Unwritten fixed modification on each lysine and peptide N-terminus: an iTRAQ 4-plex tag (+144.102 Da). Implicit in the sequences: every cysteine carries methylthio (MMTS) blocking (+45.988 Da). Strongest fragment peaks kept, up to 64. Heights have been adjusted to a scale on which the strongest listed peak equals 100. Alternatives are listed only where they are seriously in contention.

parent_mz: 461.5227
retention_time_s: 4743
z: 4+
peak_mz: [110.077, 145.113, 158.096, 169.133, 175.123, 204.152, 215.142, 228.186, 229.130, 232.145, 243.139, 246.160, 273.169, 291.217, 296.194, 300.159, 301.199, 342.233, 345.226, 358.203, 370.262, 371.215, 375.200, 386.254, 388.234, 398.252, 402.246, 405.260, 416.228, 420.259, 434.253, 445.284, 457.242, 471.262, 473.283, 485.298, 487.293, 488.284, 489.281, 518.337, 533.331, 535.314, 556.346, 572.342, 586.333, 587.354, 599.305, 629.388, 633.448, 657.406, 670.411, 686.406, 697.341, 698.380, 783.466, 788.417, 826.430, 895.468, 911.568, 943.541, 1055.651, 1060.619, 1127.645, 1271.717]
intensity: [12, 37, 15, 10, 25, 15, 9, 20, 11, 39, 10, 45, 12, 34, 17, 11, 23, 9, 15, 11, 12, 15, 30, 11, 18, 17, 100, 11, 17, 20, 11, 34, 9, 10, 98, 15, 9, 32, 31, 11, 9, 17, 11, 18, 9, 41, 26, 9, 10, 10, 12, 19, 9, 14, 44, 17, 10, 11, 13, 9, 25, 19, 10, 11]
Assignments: 229.130 [y2-NH3] | 232.145 [b1] | 246.160 [y2] | 296.194 [int. PVV] | 345.226 [b2] | 375.200 [y3] | 402.246 [b3] | 471.262 [y4-NH3] | 473.283 [b4] | 488.284 [y4] | 489.281 [int. TDK] | 572.342 [b5] | 586.333 [int. TDKP] | 587.354 [y5] | 686.406 [y6] | 783.466 [y7] | 788.417 [b7] | 1055.651 [y8] | 1060.619 [b8]
Hits:
- SLGAVTDKPVVIEAR 99%
PTMs: only the fixed ones | Calculated mass: 1842.0818 Da | Backbone bonds with an ion: 12 of 14 | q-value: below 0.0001 | Protein: Adenylyl-sulfate kinase (sat/cysC, B5B8N6) | Residues: 540-554 | Protein's organism: Acidithiobacillus ferrooxidans | Neutral mass: 1842.062 Da

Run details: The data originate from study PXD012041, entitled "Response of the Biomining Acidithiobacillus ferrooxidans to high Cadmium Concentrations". Material from Acidithiobacillus ferrooxidans ATCC 53993 was analysed. Cells washed, sonicated; proteins precipitated, reduced (TCEP), alkylated (MMTS), trypsin-digested, iTRAQ 4-plex labelled (114 control, 115 adapted 100 mM CdSO4, 116 75 mM CdSO4 shock), pooled; nanoLC C18 250 min gradient, TripleTOF 5600 IDA. Recorded for this sample: strain: ATCC 53993; material: cells; itraq mix: control (114), adapted to 100 mM CdSO4 (115), 60 min shock in 75 mM CdSO4 (116). Digestion of the proteins employed trypsin. The spectra were recorded on TripleTOF 5600.